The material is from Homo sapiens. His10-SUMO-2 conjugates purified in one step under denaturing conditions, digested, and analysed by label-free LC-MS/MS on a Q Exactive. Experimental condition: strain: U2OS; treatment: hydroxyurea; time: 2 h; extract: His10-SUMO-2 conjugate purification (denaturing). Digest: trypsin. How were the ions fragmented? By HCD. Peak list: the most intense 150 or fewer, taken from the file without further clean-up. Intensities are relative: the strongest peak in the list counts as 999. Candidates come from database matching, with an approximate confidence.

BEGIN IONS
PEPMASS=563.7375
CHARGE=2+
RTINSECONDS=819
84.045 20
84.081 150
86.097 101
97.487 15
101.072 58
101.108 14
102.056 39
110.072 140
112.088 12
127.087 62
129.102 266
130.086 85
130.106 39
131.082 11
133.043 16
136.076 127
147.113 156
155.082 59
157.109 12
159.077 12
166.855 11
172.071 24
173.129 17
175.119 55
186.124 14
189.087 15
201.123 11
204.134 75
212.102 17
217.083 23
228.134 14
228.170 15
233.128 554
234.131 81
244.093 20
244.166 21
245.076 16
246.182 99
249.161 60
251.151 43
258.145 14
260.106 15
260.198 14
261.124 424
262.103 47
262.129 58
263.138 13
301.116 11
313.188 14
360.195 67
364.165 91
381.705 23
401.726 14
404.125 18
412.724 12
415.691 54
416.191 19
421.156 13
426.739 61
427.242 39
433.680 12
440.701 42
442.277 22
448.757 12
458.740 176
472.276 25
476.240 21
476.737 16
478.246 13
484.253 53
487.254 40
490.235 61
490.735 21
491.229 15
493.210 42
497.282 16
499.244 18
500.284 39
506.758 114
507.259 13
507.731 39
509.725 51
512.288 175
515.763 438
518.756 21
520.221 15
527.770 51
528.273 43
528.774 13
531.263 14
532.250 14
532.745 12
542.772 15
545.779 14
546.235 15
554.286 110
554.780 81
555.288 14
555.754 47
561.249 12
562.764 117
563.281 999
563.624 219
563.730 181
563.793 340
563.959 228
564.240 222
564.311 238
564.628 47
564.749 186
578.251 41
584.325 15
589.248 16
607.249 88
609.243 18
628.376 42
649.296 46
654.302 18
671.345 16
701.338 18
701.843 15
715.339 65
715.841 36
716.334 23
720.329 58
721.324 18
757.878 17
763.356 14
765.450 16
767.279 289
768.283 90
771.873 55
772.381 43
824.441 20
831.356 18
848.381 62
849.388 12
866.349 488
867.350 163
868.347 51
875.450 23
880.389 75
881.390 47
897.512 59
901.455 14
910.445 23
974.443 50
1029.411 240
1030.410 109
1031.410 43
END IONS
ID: none found